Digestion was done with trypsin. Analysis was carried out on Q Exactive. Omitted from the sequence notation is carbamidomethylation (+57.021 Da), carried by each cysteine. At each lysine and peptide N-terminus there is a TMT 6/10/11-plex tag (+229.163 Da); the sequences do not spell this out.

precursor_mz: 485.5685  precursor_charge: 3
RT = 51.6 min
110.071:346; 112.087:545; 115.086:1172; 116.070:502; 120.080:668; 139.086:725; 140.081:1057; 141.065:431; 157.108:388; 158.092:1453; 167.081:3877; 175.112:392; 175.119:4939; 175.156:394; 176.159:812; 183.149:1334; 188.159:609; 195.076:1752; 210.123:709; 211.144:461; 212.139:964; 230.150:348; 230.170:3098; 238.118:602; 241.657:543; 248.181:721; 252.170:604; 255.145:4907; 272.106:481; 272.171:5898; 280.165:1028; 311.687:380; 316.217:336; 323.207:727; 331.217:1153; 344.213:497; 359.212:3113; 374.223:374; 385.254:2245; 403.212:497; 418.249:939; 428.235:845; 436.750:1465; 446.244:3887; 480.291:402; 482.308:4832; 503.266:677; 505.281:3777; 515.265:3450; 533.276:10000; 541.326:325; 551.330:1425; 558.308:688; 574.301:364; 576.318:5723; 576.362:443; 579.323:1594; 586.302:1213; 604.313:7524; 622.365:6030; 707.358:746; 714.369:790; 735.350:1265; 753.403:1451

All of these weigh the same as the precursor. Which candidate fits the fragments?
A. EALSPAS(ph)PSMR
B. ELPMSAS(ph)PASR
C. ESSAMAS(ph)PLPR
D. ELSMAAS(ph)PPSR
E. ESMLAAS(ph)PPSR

(C)

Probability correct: 99%
Ions assigned:
- y(1), 175.119
- y(2), 272.171
- y(3), 385.254
- y(4), 482.308
- y(4)++, 241.657
- b(1), 359.212
- b(2), 446.244
- b(3), 533.276
- b(4), 604.313
- b(5), 735.350
- y(1)-H2O, 157.108
- y(1)-NH3, 158.092
- y(2)-NH3, 255.145
- y(5)-H3PO4, 551.330
- y(6)-H3PO4, 622.365
- y(6)-H3PO4++, 311.687
- y(7)-H3PO4, 753.403
- b(2)-H2O, 428.235
- b(3)-H2O, 515.265
- b(4)-H2O, 586.302
- a(1), 331.217
- a(2), 418.249
- a(3), 505.281
- a(4), 576.318
- a(5), 707.358
- PL-CO internal, 183.149
- PL internal, 211.144
- immonium R-NH3, 112.087
- intact tag, 230.170